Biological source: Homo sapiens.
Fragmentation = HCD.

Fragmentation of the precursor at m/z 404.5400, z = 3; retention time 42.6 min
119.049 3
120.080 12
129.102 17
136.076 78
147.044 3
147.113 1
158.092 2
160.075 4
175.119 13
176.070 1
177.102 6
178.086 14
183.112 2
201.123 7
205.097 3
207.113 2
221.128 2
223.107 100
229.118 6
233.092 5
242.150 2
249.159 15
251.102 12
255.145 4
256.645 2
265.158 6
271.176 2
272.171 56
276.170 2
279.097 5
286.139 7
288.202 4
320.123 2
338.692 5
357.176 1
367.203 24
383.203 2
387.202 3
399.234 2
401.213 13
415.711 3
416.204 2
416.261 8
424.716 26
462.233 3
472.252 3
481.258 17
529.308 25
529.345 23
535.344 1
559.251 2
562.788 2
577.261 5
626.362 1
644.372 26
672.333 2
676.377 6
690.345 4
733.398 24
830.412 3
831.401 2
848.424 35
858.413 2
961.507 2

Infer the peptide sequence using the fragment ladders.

The precursor at m/z 404.5400, charge 3+, has a neutral mass of 1210.598 Da.

With water plus a proton (19.018) as the starting point, the y ladder from the C-terminus reads:
y1 175.119: +156.101 = R
y2 272.171: +97.052 = P
y3 401.213: +129.042 = E
y4 529.308: +128.095 = K
y5 676.377: +147.069 = F
y6 733.398: +57.021 = G
y7 848.424: +115.026 = D
y8 961.507: +113.083 = L/I
The last y ion falls 250.10 short of MH+, which corresponds to a gap that fits S + Y (order open)

The steps fix <250.10>LDGFKEPR, where a mass stands for residues that they leave open. L is written for L/I.

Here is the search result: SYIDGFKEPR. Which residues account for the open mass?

The gap of 250.10 is SY, calculated 250.095.
Peptide mass: 1210.598 Da (calculated).

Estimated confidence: 0.99
Annotated peaks:
mz,ion
175.119,y1
272.171,y2
401.213,y3
529.308,y4
265.158,y4^2
676.377,y5
338.692,y5^2
733.398,y6
367.203,y6^2
848.424,y7
424.716,y7^2
961.507,y8
481.258,y8^2
562.788,y9^2
251.102,b2
158.092,y1-NH3
255.145,y2-NH3
383.203,y3-H2O
256.645,y4-NH3^2
830.412,y7-H2O
831.401,y7-NH3
415.711,y7-H2O^2
416.204,y7-NH3^2
472.252,y8-H2O^2
233.092,b2-H2O
223.107,a2
177.102,int GF-CO
201.123,int ID-CO
205.097,int GF
229.118,int ID
276.170,int FK
286.139,int IDG
320.123,int DGF
462.233,int GFKE
120.080,Imm-F
136.076,Imm-Y